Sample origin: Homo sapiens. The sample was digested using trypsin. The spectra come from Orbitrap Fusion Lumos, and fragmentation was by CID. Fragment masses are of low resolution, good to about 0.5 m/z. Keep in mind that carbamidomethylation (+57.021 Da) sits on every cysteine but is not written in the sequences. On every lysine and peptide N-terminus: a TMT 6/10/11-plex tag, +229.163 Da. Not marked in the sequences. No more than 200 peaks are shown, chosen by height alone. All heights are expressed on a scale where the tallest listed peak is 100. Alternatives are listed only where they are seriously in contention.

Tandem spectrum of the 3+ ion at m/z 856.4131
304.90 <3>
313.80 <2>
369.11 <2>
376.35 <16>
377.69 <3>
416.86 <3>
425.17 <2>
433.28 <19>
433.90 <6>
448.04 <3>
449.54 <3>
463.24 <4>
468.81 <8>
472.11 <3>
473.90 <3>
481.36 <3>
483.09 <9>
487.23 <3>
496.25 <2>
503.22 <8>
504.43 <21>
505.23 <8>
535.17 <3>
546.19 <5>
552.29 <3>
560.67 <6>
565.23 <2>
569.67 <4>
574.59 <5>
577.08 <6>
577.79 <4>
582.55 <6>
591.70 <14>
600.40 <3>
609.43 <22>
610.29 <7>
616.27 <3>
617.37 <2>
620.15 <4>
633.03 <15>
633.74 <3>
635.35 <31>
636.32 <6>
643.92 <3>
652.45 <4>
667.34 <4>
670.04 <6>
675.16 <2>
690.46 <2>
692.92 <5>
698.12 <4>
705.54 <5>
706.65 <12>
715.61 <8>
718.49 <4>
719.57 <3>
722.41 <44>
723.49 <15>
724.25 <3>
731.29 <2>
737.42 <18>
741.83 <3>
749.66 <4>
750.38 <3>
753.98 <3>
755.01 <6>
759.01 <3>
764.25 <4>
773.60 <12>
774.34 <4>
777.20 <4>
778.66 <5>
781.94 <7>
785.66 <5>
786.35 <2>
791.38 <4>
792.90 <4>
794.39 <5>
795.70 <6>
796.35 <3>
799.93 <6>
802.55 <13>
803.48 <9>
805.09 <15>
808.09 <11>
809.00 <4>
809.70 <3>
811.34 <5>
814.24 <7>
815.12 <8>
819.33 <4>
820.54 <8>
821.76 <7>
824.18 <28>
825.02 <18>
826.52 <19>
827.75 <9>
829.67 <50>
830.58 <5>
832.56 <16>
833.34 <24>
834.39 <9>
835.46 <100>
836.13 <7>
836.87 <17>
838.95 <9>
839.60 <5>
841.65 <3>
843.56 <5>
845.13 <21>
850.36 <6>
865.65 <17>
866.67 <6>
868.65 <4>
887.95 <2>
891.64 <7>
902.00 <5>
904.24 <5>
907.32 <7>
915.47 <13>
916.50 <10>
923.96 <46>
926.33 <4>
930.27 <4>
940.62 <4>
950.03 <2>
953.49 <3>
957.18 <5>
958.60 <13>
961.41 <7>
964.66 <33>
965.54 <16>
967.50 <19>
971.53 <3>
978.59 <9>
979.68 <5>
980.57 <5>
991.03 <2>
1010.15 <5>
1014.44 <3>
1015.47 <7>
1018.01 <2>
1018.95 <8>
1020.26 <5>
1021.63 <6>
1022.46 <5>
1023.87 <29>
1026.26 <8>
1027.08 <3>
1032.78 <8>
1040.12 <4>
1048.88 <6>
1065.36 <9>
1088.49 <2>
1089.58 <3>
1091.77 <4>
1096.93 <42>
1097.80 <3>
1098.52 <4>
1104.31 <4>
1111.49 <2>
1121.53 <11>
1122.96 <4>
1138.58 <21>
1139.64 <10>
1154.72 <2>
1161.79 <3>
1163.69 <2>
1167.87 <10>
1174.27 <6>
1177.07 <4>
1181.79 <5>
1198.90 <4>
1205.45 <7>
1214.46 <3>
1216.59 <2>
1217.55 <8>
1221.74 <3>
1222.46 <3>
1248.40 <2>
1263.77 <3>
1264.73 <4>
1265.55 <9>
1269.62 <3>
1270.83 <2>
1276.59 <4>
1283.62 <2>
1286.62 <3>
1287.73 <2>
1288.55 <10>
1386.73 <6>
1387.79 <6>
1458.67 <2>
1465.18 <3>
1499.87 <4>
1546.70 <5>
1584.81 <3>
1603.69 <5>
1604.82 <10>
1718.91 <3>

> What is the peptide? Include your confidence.
LEHQQVGCTM[+15.9949]CQQSMQK
Match confidence: 99%
Alternative assignments: none found

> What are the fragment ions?
* 722.41 = y4+
* 1096.93 = b16++
* 964.66 = b6+
* 635.35 = y3+
* 609.43 = b3+
* 504.43 = y2+
* 1138.58 = y7+
* 433.28 = b5++
* 737.42 = b4+
* 865.65 = b5+
* 832.56 = y5-H2O+
* 376.35 = y1+
* 965.54 = b6+ M+1
* 723.49 = y4+ M+1
* 633.03 = b9-H2O++
* 591.70 = b8++
* 802.55 = y11++
* 706.65 = b10-H2O++
* 1121.53 = y7-NH3+
* 1139.64 = y7+ M+1
* 483.09 = b6++
* 978.59 = y6+
* 505.23 = y2+ M+1
* 610.29 = b3+ M+1
* 866.67 = b5+ M+1
* 1021.63 = b7+
* 1386.73 = y9+
* 1387.79 = y9+ M+1
* 636.32 = y3+ M+1
* 1603.69 = y11+
* 1181.79 = b8+
* 979.68 = y6+ M+1
* 1022.46 = b7+ M+1
* 1546.70 = y10+

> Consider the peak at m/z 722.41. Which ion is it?
Peak m/z 722.41 -> y4+: the last 4 residues (SMQK), charge 1+.

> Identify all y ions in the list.
y1, y2, y3, y4, y6, y7, y9, y10 and y11.

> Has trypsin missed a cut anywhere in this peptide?
No, none.